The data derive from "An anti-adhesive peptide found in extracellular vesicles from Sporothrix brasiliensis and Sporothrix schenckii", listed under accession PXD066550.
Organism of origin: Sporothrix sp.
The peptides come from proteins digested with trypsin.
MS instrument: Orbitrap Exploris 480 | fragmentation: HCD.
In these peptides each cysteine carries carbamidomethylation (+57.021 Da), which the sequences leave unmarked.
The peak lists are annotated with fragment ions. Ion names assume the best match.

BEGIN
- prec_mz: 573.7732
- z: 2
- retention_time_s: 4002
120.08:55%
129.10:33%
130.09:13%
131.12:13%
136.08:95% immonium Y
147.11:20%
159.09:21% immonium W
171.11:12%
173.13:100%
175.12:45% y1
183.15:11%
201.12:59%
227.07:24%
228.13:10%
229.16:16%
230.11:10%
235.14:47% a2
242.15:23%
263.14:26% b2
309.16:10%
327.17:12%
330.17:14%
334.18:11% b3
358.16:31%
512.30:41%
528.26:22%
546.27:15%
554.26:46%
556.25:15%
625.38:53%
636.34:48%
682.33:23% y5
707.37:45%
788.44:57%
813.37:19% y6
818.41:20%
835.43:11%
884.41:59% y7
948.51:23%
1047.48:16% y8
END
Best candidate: VYAMTGWYR
Assignment confidence: 0.99
Modified residues: none
Calculated monoisotopic mass: 1145.5328 Da
Precursor mass error: -0.8 ppm
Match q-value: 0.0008
Stretches of unproven order: T5-Y8